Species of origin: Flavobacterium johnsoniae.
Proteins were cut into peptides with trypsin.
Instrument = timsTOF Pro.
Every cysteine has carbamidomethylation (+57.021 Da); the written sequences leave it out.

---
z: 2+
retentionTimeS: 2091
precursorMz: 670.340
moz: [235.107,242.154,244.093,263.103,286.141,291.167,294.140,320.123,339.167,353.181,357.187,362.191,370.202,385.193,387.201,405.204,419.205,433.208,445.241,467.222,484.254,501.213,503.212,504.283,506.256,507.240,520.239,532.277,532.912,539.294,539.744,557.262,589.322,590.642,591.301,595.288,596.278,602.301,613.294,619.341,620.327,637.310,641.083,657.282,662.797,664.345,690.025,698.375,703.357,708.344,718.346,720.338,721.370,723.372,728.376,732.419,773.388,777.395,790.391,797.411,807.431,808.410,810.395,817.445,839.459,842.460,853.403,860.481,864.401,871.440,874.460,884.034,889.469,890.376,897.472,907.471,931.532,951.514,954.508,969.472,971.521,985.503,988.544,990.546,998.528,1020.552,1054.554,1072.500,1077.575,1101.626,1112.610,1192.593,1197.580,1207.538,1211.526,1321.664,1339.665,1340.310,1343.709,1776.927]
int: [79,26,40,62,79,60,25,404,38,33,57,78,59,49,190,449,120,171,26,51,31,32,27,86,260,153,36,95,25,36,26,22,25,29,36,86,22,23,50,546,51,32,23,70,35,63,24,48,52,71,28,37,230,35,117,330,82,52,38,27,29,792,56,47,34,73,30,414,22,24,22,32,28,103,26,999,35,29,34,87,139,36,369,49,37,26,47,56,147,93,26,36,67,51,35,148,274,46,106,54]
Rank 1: unknown
Measured neutral mass: 1338.665 Da